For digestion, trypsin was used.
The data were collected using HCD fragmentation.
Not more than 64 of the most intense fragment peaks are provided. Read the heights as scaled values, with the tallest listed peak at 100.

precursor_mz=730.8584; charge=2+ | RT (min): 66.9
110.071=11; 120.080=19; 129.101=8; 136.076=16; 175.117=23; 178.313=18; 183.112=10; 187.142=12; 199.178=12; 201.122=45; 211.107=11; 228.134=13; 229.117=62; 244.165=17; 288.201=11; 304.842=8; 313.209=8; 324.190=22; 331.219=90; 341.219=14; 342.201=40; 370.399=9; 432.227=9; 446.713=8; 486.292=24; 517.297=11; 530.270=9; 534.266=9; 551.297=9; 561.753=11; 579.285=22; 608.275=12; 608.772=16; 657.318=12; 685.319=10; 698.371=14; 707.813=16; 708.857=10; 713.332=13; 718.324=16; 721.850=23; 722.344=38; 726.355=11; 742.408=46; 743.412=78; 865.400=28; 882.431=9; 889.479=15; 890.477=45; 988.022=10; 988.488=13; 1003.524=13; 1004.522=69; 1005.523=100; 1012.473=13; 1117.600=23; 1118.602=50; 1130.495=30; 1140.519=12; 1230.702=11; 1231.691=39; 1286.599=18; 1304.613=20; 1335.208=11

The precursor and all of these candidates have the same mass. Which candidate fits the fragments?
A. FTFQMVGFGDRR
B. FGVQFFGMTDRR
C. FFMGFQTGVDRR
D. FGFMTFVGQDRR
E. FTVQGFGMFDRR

Answer: B, FGVQFFGMTDRR.

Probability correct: 99%
Peak labels:
imm. F 120.08
y1 175.12
y2-H2O 313.21
y2 331.22
b4 432.23
y4-NH3 530.27
a5 551.30
b5 579.29
y11(2+) 657.32
y6-NH3 718.32
precursor-H2O(2+) 721.85
precursor-NH3(2+) 722.34
b6 726.36
y7-NH3 865.40
y7 882.43
y8-NH3 1012.47
b10 1130.50
y9-NH3 1140.52
b11 1286.60
Likely also present: EVLLNFPQATTPK/2 at m/z 729.40, with b2 229.12, y2 244.17, b3 342.20, y5 517.30, y7 742.41, y8 889.48, y9 1003.52